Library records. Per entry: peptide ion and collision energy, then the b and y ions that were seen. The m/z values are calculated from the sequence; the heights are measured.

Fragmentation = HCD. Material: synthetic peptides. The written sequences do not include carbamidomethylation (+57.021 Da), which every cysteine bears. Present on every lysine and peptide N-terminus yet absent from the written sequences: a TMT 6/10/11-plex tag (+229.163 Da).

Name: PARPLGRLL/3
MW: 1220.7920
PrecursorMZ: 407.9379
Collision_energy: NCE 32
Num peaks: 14
132.102 19 y1
245.186 8 y2
277.684 100 b3++
334.726 19 y6++
382.753 10 b5++
398.260 49 b2
411.263 11 b6++
412.777 3 y7++
448.295 8 y8++
458.309 51 y4
554.361 3 b3
571.393 30 y5
651.414 3 b4
668.445 96 y6

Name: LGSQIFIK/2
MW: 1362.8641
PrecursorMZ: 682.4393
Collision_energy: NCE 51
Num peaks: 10
343.254 45 b1
376.276 54 y1
400.276 47 b2
487.308 72 b3
489.360 18 y2
615.366 100 b4
636.428 12 y3
728.450 21 b5
749.512 3 y4
875.519 3 b6

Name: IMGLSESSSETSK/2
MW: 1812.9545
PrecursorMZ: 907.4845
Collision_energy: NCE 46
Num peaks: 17
343.254 100 b1
376.276 29 y1
463.308 23 y2
474.295 54 b2
531.316 68 b3
564.355 19 y3
644.400 24 b4
693.398 5 y4
731.432 16 b5
780.430 6 y5
860.475 11 b6
867.462 4 y6
947.507 6 b7
954.494 5 y7
1034.539 3 b8
1083.537 1 y8
1170.569 2 y9

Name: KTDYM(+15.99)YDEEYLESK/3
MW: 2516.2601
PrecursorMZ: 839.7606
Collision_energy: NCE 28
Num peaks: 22
294.218 3 b1++
376.276 27 y1
402.255 92 b3++
463.308 63 y2
483.787 9 b4++
557.304 18 b5++
592.350 83 y3
638.836 12 b6++
696.349 52 b7++
705.434 60 y4
760.871 34 b8++
803.503 8 b3
825.392 100 b9++
868.498 41 y5
906.924 50 b10++
963.466 21 b11++
966.566 3 b4
997.540 14 y6
1027.987 13 b12++
1071.503 4 b13++
1126.583 17 y7
1241.610 6 y8

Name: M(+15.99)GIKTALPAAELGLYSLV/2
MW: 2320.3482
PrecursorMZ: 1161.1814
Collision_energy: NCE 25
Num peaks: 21
481.266 3 y4
547.311 2 b3
651.371 3 y6
679.418 3 b9++
714.936 4 b10++
764.455 4 y7
779.457 16 b11++
835.999 32 b12++
864.510 34 b13++
904.569 3 b4
921.052 90 b14++
1002.584 100 b15++
1046.100 75 b16++
1076.654 7 b6
1102.642 33 b17++
1132.625 17 y11
1189.738 26 b7
1245.709 3 y12
1357.828 4 b9
1557.907 4 b11
1670.992 2 b12